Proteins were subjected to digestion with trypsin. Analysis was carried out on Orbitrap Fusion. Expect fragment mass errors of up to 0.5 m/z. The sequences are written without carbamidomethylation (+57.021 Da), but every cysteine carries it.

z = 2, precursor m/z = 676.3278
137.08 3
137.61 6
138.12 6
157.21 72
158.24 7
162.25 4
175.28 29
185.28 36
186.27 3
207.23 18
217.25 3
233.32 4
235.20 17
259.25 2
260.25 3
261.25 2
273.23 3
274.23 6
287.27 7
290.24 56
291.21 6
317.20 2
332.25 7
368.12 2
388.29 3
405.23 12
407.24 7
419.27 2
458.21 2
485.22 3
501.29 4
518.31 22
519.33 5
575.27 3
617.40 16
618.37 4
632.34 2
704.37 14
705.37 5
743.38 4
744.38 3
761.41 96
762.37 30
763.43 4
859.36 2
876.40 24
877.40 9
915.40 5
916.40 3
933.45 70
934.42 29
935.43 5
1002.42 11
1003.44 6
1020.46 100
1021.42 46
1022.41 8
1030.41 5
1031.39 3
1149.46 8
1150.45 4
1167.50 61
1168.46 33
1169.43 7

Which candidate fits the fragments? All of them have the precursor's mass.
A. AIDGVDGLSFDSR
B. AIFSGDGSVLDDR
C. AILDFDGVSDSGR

B, which is AIFSGDGSVLDDR.

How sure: high, 99%
What each peak is: 157.21 is a_2, 175.28 is y_1, 185.28 is b_2, 273.23 is y_2-NH3, 290.24 is y_2, 332.25 is b_3, 388.29 is y_3-NH3, 405.23 is y_3, 419.27 is b_4, 501.29 is y_4-NH3, 518.31 is y_4, 519.33 is y_4 isotope, 617.40 is y_5, 618.37 is y_5 isotope, 704.37 is y_6, 705.37 is y_6 isotope, 743.38 is y_7-H2O, 761.41 is y_7, 762.37 is y_7 isotope, 859.36 is y_8-NH3, 876.40 is y_8, 877.40 is y_8 isotope, 915.40 is y_9-H2O, 933.45 is y_9, 934.42 is y_9 isotope, 1002.42 is y_10-H2O, 1020.46 is y_10, 1021.42 is y_10 isotope, 1167.50 is y_11, 1168.46 is y_11 isotope